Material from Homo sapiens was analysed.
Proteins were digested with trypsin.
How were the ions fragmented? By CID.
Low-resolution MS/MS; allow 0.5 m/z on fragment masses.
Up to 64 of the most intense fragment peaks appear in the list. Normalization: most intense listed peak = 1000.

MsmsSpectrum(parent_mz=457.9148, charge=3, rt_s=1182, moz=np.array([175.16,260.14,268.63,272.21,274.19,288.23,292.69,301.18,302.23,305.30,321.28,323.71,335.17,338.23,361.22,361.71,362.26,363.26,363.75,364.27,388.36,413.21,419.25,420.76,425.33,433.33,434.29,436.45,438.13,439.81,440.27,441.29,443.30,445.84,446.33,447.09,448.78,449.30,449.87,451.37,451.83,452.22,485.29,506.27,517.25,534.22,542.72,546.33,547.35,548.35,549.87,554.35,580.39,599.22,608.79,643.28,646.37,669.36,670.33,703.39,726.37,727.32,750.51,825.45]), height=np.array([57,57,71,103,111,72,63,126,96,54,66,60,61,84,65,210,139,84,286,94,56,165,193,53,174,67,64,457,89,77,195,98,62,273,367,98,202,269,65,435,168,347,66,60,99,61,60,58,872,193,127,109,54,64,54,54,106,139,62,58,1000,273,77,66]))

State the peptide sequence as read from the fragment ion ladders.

A precursor at m/z 457.9148 with charge 3+ means a neutral mass of 1370.723 Da.

y series read C-terminus first; origin at water plus a proton (19.018):
y1 175.16: +156.14 = R
y2 288.23: +113.07 = L/I
y3 425.33: +137.10 = H
y4 554.35: +129.02 = E
y5 669.36: +115.01 = D
y6 726.37: +57.01 = G
y7 825.45: +99.08 = V
Step from the final y ion to the whole peptide (MH+): 546.28 = a gap that fits E + L/I, or N + Q, after taking off the terminal +304.21 (order open)

b ladder, starting at 1.007 for a proton, read from the N-terminus:
b1 419.25: +418.24 = N with the terminal +304.21
b2 547.35: +128.10 = Q
b3 646.37: +99.02 = V
b4 703.39: +57.02 = G

The peptide (+304.21)-NQVGDEHLR is the match, with a theoretical mass of 1370.723 Da. Note that the steps do not separate L from I.

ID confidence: 99%
Identified fragments: y_1 (175.16); y_2 (288.23); y_3 (425.33); y_4 (554.35); y_5 (669.36); y_5(2+) (335.17); y_6 (726.37); y_6(2+) (363.75); y_7 (825.45); y_7(2+) (413.21); b_1 (419.25); b_2 (547.35); b_3 (646.37); b_4 (703.39); b_7(2+) (542.72); b_2+i (548.35); y_5+i (670.33); y_6+i (727.32)